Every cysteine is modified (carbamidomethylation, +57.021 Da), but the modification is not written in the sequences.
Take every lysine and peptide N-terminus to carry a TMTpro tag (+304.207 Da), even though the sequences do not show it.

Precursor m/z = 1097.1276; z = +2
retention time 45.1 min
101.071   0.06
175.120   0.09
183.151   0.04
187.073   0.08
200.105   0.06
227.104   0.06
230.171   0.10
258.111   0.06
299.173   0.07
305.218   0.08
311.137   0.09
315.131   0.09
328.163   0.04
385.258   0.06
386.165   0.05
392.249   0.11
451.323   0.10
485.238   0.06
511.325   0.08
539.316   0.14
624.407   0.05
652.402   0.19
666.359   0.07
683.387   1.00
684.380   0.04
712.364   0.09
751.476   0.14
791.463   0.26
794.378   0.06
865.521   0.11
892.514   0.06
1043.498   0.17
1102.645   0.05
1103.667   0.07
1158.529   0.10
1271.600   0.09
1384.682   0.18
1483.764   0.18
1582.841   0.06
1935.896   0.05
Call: SFLVNPEPLTPENK - secure
Modified residues: only the fixed ones; Calculated monoisotopic mass: 2192.2338 Da; Precursor mass error: +3.1 ppm; Backbone bonds with an ion: 9 of 13; Protein: Double zinc ribbon and ankyrin repeat-containing protein 1 (Dzank1, Q8C008)
Annotated peaks:
451.323	y1 +K
791.463	y4 +PEN
892.514	y5 +T
1102.645	y7 +PL
392.249	b1 +S
539.316	b2 +F
652.402	b3 +L
751.476	b4 +V
865.521	b5 +N
511.325	a2
624.407	a3
305.218	tag ion

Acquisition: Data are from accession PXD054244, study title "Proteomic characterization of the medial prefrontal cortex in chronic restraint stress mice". Sampled organism(s): Mus musculus. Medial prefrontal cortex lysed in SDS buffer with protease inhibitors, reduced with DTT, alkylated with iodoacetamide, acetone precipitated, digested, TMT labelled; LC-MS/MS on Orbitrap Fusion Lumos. Experimental condition: material: medial prefrontal cortex. Cleavage enzyme: trypsin. Data were collected on Orbitrap Fusion Lumos.